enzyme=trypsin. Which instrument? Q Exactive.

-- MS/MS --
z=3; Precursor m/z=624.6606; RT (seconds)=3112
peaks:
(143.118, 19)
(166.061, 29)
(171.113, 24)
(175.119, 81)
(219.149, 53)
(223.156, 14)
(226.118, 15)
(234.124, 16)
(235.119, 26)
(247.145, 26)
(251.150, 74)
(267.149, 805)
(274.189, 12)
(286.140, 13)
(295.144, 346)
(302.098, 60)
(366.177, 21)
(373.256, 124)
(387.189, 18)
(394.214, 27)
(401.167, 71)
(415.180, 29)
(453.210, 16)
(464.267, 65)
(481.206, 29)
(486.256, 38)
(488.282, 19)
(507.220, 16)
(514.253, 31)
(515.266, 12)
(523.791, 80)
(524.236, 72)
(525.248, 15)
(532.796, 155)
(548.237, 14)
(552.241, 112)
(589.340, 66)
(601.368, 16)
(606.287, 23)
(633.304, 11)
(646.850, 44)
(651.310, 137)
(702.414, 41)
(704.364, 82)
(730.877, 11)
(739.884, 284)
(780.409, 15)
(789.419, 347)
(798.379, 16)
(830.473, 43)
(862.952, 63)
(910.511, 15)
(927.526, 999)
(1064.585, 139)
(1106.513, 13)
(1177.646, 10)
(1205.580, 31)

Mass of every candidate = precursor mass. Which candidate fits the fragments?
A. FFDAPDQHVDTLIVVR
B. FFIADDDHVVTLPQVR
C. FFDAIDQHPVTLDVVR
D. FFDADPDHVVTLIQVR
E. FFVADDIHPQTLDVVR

E

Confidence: confident
Peak assignments:
m/z 175.12: y1
m/z 274.19: y2
m/z 373.26: y3
m/z 488.28: y4
m/z 601.37: y5
m/z 702.41: y6
m/z 830.47: y7
m/z 927.53: y8
m/z 464.27: y8++
m/z 1064.59: y9
m/z 532.80: y9++
m/z 589.34: y10++
m/z 646.85: y11++
m/z 704.36: y12++
m/z 739.88: y13++
m/z 789.42: y14++
m/z 862.95: y15++
m/z 295.14: b2
m/z 394.21: b3
m/z 523.79: y9-H2O++
m/z 730.88: y13-H2O++
m/z 780.41: y14-H2O++
m/z 267.15: a2
m/z 143.12: internal-VA-CO
m/z 171.11: internal-VA
m/z 219.15: internal-FV-CO
m/z 223.16: internal-IH-CO
m/z 226.12: internal-PQ
m/z 235.12: internal-HP
m/z 247.15: internal-FV
m/z 251.15: internal-IH
m/z 286.14: internal-VAD
m/z 302.10: internal-ADD
m/z 366.18: internal-DIH
m/z 401.17: internal-VADD
m/z 415.18: internal-ADDI
m/z 481.21: internal-DDIH